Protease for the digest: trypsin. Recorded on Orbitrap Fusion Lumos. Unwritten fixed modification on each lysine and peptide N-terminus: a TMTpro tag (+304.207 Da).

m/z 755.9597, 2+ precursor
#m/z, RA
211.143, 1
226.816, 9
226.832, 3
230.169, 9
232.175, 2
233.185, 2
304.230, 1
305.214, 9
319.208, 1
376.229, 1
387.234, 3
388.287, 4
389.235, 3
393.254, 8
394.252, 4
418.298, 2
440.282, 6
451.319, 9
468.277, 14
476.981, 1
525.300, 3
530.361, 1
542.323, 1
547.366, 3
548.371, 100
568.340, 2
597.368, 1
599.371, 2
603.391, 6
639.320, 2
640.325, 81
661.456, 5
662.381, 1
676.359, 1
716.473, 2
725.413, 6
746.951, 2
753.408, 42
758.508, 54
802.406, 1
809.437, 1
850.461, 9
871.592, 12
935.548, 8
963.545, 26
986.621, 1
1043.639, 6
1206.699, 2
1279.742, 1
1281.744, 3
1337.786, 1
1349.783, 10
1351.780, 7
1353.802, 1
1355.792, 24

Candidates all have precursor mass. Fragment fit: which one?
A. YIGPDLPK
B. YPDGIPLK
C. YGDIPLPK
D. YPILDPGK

Answer: C

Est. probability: 0.99
Peaks accounted for: int. IP (211.143); intact tag (305.214); a1 (440.282); y1 (451.319); b1 (468.277); b2 (525.300); y2-18 (530.361); y2 (548.371); b3 (640.325); y3 (661.456); a4 (725.413); prec-18(2+) (746.951); b4 (753.408); y4 (758.508); b5 (850.461); y5 (871.592); a6 (935.548); b6 (963.545); y6 (986.621); y7 (1043.639)